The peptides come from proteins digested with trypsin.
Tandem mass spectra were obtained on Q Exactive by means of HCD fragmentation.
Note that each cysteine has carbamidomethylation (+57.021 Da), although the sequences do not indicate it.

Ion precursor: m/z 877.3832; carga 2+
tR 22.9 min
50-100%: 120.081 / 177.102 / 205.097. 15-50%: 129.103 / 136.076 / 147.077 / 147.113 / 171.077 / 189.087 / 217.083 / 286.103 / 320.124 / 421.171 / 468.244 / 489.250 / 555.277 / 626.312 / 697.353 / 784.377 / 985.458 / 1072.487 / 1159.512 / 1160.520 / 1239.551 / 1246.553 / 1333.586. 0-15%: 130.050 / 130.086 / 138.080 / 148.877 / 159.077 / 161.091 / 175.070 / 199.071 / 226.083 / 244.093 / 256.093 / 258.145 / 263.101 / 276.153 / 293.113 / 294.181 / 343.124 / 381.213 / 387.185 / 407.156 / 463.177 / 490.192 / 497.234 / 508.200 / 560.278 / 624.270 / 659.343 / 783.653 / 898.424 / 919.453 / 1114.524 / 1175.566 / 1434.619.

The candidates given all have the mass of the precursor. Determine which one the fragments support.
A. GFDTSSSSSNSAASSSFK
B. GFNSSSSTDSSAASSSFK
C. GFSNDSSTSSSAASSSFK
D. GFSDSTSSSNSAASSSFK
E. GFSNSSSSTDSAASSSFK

Answer: A (GFDTSSSSSNSAASSSFK). Compare the matched b and y ions: 19 for A, 9 for B, 9 for C, 14 for D and 9 for E.

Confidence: 0.99
Peak labels:
120.081  immonium F
129.103  y1-H2O
130.086  y1-NH3
147.077  internal-SS-CO
147.113  y1
159.077  internal-SA
161.091  internal-TS-CO
171.077  internal-TS-H2O
175.070  internal-SS
177.102  a2
189.087  internal-TS
199.071  internal-DT-H2O
205.097  b2
217.083  internal-DT
263.101  internal-FD
294.181  y2
320.124  b3
381.213  y3
421.171  b4
468.244  y4
490.192  b5-H2O
508.200  b5
555.277  y5
626.312  y6
697.353  y7
784.377  y8
898.424  y9
985.458  y10
1072.487  y11
1159.512  y12
1160.520  y12 M+1
1246.553  y13
1333.586  y14
1434.619  y15